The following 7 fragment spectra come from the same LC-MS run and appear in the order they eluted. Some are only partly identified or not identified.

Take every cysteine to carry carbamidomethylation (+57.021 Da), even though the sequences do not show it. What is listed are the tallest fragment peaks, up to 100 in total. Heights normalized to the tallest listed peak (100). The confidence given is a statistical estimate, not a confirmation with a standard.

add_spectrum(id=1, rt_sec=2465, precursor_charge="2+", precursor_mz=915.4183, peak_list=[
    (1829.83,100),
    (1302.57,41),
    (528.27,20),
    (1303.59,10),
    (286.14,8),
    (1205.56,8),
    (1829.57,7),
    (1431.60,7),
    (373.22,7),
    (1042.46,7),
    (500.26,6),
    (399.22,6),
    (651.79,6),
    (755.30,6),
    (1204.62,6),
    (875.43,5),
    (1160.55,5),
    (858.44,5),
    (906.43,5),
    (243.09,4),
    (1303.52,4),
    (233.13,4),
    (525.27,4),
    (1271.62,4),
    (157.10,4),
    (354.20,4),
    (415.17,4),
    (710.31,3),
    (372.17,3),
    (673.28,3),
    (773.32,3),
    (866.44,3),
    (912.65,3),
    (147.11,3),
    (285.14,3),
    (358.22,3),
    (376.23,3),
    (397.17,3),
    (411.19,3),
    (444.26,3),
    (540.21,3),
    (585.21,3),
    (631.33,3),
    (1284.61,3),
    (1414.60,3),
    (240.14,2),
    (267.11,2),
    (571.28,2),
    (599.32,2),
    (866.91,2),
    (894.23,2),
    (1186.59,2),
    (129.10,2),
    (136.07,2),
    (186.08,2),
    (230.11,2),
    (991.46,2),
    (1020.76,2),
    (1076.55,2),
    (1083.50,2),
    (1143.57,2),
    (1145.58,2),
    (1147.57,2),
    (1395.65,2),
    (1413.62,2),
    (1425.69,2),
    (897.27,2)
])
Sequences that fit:
1. GVEIEPYSSLNTS[Phospho]PTR, 95%
Share of listed intensity explained: 60%
Bonds covered: 8 of 15
Order not shown by the fragments: G1-V2, P6-Y7, S8-L10, N11-T12, P14-R16
Peak labels:
mz,ion
373.22,y3
540.21,y4
755.30,y6
1042.46,y9
1302.57,y11
651.79,y11++
1431.60,y12
157.10,b2
286.14,b3
399.22,b4
528.27,b5
1204.62,y11-H3PO4
1413.62,y12-H2O
1414.60,y12-NH3
866.44,prec-H3PO4++
906.43,prec-H2O++
1829.83,prec
136.07,imm(Y)

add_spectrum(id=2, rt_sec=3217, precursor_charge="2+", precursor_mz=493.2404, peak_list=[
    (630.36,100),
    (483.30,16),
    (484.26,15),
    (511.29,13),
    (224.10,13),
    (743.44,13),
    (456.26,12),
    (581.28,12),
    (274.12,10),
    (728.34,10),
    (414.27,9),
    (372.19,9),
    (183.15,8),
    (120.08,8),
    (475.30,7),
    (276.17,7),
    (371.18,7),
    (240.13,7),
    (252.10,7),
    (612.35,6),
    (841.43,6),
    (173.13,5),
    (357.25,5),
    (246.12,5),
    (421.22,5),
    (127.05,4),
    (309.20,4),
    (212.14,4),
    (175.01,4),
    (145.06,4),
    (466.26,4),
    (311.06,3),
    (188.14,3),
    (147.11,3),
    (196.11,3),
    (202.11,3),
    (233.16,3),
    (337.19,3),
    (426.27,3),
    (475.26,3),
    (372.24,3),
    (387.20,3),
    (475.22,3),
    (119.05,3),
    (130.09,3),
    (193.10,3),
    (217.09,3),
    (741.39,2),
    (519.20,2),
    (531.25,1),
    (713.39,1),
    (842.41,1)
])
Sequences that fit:
1. GSIFS[Phospho]GPIK, 99%
Share of listed intensity explained: 53%
Bonds covered: 5 of 8
Order not shown by the fragments: G1-S2, P7-K9
Peak labels:
mz,ion
357.25,y3
414.27,y4
581.28,y5
728.34,y6
841.43,y7
421.22,y7++
145.06,b2
130.09,y1-NH3
483.30,y5-H3PO4
630.36,y6-H3PO4
743.44,y7-H3PO4
127.05,b2-H2O
240.13,b3-H2O
387.20,b4-H2O
531.25,b6-H3PO4
741.39,b8-H3PO4
120.08,imm(F)

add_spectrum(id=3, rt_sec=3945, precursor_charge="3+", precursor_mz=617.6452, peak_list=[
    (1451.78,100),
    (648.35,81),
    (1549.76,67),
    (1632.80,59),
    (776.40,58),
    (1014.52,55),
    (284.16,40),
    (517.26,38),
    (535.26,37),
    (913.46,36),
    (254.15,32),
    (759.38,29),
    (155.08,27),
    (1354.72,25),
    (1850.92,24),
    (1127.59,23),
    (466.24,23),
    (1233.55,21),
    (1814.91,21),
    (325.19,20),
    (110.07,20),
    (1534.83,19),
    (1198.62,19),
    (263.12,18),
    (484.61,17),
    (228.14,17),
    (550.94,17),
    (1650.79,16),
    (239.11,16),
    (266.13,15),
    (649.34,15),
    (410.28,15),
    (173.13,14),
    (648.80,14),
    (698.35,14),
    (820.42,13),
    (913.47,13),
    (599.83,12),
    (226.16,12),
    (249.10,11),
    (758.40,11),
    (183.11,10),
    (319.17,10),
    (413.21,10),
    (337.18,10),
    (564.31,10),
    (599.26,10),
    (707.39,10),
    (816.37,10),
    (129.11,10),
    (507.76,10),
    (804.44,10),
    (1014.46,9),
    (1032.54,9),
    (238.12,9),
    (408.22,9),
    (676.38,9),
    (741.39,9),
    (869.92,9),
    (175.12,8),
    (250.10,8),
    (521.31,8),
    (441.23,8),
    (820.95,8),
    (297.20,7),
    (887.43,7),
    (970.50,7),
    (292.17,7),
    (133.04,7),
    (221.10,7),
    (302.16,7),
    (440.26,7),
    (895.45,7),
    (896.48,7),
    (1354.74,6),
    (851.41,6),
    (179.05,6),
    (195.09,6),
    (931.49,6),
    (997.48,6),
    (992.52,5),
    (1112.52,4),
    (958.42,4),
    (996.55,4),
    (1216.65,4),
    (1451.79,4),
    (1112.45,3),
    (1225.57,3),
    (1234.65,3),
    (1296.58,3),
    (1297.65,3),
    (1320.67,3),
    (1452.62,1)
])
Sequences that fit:
1. LSTPGVALTHQLS[Phospho]FGSR, 99%
Share of listed intensity explained: 59%
Bonds covered: 8 of 16
Order not shown by the fragments: L1-S2, P4-G5, L8-S13, G15-S16
Peak labels:
mz,ion
175.12,y1
319.17,y3
466.24,y4
1225.57,y10
648.80,y11++
698.35,y12++
1549.76,y14
1650.79,y15
535.26,y5-H3PO4
648.35,y6-H3PO4
776.40,y7-H3PO4
913.46,y8-H3PO4
1014.52,y9-H3PO4
507.76,y9-H3PO4++
1127.59,y10-H3PO4
564.31,y10-H3PO4++
1198.62,y11-H3PO4
599.83,y11-H3PO4++
649.34,y12-H3PO4++
1354.72,y13-H3PO4
1451.78,y14-H3PO4
1632.80,y15-H2O
820.42,y16-H3PO4++
183.11,b2-H2O
284.16,b3-H2O
173.13,a2
1850.92,prec
228.14,int(GVA)
239.11,int(TH)
266.13,int(HQ)
325.19,int(PGVA)
110.07,imm(H)

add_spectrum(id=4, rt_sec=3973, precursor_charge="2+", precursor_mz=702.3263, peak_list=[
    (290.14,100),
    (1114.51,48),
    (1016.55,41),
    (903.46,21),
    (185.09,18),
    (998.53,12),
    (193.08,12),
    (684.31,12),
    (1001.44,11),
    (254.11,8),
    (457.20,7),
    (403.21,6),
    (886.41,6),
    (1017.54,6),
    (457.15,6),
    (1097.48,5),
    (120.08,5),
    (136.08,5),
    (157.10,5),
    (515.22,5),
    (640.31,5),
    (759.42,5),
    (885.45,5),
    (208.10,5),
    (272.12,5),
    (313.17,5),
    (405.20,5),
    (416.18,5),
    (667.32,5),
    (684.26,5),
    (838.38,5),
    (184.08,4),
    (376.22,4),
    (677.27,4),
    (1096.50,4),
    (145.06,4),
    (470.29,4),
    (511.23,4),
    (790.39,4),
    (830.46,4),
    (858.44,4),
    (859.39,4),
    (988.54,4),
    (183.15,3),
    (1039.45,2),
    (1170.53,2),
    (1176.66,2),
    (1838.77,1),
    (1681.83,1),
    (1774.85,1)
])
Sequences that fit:
1. LLGSVS[Phospho]SNYLPSS, 55%
2. LLGSVSS[Phospho]NYLPSS, 25%
3. LLGS[Phospho]VSSNYLPSS, 5%
The fragments leave the site open.
Peak labels, taking the likeliest candidate:
mz,ion
193.08,y2
290.14,y3
403.21,y4
470.29,b5
838.38,b8
1001.44,b9
1114.51,b10
272.12,y3-H2O
903.46,b9-H3PO4
1016.55,b10-H3PO4
1096.50,b10-H2O
1097.48,b10-NH3
136.08,imm(Y)

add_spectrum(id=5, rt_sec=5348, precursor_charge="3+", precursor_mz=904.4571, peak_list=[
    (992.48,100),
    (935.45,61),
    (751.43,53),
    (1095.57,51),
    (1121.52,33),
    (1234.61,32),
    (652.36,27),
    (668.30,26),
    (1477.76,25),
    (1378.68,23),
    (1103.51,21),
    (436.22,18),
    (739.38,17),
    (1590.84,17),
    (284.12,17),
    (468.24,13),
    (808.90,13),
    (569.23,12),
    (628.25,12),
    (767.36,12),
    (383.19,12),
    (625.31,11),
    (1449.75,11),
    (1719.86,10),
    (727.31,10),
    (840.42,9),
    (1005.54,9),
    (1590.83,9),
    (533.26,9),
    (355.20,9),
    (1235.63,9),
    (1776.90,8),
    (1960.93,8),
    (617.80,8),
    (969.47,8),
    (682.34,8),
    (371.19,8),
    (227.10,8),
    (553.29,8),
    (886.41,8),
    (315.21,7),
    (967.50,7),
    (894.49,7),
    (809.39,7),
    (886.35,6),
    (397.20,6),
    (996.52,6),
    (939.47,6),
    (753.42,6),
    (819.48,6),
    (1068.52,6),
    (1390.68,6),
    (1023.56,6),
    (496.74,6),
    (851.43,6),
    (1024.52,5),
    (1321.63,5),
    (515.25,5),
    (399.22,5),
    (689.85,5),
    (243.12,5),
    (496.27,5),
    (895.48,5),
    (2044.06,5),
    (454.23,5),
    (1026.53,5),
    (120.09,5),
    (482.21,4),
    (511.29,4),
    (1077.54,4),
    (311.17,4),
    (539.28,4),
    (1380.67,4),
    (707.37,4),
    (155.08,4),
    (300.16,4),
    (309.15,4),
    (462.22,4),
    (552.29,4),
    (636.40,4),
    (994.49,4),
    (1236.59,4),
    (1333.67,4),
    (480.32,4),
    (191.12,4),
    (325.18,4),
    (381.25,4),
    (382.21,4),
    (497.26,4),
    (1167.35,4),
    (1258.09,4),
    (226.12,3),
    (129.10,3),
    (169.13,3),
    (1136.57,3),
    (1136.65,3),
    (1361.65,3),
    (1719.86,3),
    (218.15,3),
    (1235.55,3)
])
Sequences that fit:
1. VGVDPALVSEGAPEGVIEGPAVVSS[Phospho]PAK, 95%
Share of listed intensity explained: 69%
Bonds covered: 20 of 27
Order not shown by the fragments: V1-D4, S9-E10, P13-E14, P20-A21, A27-K28
Peak labels:
mz,ion
218.15,y2
315.21,y3
482.21,y4
569.23,y5
668.30,y6
767.36,y7
935.45,y9
992.48,y10
496.74,y10++
1121.52,y11
1234.61,y12
617.80,y12++
1333.67,y13
1390.68,y14
808.90,y16++
1960.93,y20
371.19,b4
468.24,b5
539.28,b6
652.36,b7
751.43,b8
967.50,b10
1024.52,b11
1095.57,b12
1378.68,b15
1477.76,b16
1590.84,b17
1719.86,b18
1776.90,b19
2044.06,b22
894.49,y10-H3PO4
1023.56,y11-H3PO4
1103.51,y11-H2O
1136.65,y12-H3PO4
1077.54,b12-H2O
129.10,a2
1449.75,a16
155.08,int(GP)
226.12,int(GAP)
227.10,int(PE)
284.12,int(DPA)
300.16,int(IEG)
383.19,int(VDPA)
397.20,int(DPAL)
399.22,int(EGVI)
496.27,int(PEGVI)

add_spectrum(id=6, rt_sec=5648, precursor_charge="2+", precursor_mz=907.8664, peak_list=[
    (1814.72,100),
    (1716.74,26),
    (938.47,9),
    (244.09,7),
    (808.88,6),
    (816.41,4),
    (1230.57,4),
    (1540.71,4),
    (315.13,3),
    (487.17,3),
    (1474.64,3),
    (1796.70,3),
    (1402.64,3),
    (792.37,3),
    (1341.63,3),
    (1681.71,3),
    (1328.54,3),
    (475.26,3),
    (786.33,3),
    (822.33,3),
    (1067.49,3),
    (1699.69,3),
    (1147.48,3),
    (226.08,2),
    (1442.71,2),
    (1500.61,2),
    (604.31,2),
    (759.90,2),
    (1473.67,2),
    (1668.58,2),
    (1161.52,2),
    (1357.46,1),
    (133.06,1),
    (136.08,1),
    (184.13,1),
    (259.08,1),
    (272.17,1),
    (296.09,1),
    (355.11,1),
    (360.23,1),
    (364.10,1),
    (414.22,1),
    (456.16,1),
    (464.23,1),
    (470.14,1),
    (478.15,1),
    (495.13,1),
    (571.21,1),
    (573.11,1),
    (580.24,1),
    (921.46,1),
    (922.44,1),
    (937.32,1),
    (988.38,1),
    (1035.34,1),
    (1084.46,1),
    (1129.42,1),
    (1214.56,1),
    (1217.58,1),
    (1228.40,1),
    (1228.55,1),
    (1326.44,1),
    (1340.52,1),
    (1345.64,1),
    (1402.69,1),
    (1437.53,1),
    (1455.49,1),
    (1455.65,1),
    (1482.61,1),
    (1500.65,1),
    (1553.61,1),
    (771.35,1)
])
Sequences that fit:
1. DQAGDYEGSS[Phospho]HLDNVK, 55%
2. DQAGDYEGS[Phospho]SHLDNVK, 45%
The fragments leave the site open.
Peak labels, taking the likeliest candidate:
mz,ion
360.23,y3
1328.54,y11
1500.61,y13
786.33,y14++
1699.69,y15
244.09,b2
315.13,b3
487.17,b5
1455.49,b13
938.47,y9-H3PO4
1067.49,y10-H3PO4
1147.48,y10-H2O
1230.57,y11-H3PO4
1402.64,y13-H3PO4
1482.61,y13-H2O
1473.67,y14-H3PO4
1553.61,y14-H2O
1681.71,y15-H2O
226.08,b2-H2O
470.14,b5-NH3
1129.42,b11-H3PO4
1814.72,prec
136.08,imm(Y)

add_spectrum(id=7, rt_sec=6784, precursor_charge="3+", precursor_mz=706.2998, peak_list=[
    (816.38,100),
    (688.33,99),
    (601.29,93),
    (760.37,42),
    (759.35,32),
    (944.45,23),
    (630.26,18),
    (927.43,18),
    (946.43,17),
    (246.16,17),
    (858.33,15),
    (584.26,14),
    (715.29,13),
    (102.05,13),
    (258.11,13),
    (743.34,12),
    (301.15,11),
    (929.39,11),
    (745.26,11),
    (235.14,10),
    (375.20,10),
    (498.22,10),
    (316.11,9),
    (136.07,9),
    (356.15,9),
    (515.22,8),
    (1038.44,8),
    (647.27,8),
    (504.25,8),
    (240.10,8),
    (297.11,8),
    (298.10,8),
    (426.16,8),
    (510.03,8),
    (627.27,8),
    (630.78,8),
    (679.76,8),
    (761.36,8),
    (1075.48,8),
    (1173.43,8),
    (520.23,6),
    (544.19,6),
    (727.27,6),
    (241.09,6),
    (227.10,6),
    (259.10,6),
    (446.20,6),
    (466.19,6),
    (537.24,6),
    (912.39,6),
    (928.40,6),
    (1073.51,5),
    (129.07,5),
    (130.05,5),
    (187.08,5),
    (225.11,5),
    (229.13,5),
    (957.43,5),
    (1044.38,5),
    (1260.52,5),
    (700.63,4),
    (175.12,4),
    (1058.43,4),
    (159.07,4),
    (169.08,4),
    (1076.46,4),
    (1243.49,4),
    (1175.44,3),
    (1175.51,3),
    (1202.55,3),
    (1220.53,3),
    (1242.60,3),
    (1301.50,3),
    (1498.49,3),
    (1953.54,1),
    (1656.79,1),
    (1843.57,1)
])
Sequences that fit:
1. VYS[Phospho]NSNLGEEQGASPEEAR, 75%
2. VYSNS[Phospho]NLGEEQGASPEEAR, 25%
The fragments leave the site open.
Peak labels, taking the likeliest candidate:
mz,ion
175.12,y1
246.16,y2
375.20,y3
601.29,y5
301.15,y5++
688.33,y6
759.35,y7
816.38,y8
944.45,y9
537.24,y10++
1202.55,y11
544.19,b4
745.26,b6
858.33,b7
1173.43,b10
1301.50,b11
229.13,y2-NH3
584.26,y5-NH3
927.43,y9-NH3
446.20,b4-H3PO4
647.27,b6-H3PO4
760.37,b7-H3PO4
946.43,b9-H3PO4
1075.48,b10-H3PO4
235.14,a2
700.63,prec-NH3+++
227.10,int(PE)
240.10,int(EQ-H2O)
258.11,int(EQ)
356.15,int(PEE)
102.05,imm(E)
136.07,imm(Y)

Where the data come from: Proteins were digested with trypsin. Acquisition was done on TripleTOF 5600.